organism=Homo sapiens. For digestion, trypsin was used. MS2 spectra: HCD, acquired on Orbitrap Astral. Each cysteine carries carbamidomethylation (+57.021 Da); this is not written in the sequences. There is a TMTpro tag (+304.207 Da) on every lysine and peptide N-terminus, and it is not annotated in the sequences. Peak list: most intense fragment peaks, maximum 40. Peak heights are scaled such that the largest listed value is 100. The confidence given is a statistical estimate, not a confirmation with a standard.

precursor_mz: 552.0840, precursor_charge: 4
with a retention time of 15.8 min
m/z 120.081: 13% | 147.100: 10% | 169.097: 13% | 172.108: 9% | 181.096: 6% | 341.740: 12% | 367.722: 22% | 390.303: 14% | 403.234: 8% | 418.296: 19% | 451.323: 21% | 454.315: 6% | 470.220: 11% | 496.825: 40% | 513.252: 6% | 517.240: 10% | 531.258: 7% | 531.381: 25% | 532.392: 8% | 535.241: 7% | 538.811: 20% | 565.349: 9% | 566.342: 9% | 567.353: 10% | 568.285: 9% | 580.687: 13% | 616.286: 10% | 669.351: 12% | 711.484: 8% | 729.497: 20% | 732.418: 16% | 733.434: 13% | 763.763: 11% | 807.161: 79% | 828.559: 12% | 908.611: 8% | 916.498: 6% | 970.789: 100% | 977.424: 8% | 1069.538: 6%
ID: LIPTLVSIMQAPADK
Chance of being right: 0.99
Could also be: nothing close
Modified residues: only the fixed ones
Precursor error: -1.4 ppm
Bonds covered: 7 of 14
Source protein: Importin-9 (IPO9, Q96P70)
Protein positions: 647-661
Protein's organism: Homo sapiens
Order taken from the database: P3-T4, L5-Q10, P12-A13
Assignments: {"451.323": "y1", "566.342": "y2", "367.722": "y4++", "403.234": "y5++", "418.296": "b1", "531.381": "b2", "729.497": "b4", "916.498": "y6-NH3", "711.484": "b4-H2O", "390.303": "a1"}